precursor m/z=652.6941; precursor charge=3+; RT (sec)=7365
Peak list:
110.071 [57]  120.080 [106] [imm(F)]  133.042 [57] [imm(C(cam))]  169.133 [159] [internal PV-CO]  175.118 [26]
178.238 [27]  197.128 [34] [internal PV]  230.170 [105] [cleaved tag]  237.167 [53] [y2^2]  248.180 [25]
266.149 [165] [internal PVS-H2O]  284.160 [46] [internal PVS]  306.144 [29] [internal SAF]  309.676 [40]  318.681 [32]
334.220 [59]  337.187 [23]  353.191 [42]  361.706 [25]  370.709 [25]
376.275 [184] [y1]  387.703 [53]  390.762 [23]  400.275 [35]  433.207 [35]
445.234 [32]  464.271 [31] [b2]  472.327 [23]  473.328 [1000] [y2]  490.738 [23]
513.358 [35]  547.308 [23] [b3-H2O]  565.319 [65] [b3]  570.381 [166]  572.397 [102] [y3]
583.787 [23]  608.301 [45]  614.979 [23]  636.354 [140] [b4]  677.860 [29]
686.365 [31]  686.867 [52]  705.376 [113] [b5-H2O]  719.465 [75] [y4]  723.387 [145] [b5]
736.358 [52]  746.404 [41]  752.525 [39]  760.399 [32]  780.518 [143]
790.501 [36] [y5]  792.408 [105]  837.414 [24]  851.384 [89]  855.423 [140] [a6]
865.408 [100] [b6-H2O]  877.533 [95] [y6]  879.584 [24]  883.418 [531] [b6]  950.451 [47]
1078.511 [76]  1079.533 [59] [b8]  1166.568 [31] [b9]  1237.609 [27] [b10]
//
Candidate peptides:
#1 (+229.16)-SFTASC(+57.02)PVSAFVPK(+229.16) (prob. 99%)
PTMs: a TMT 6/10/11-plex tag on the N-terminus, carbamidomethylation on C6 and a TMT 6/10/11-plex tag on K14
Formula: C84[13C]8H144N18[15N]2O24S
Calculated mass: 1955.0592 Da
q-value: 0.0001
From protein: Oxaloacetate tautomerase FAHD1, mitochondrial (FAHD1, A0ABI7WB50)
Taxon: Felis catus
Residues whose order the peaks leave open: S1-F2, P7-V8

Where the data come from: The specimen is from Felis catus. Sample conditions: material: kidney medulla. Enzyme used for proteolysis: trypsin. Acquisition instrument: Orbitrap Fusion Lumos.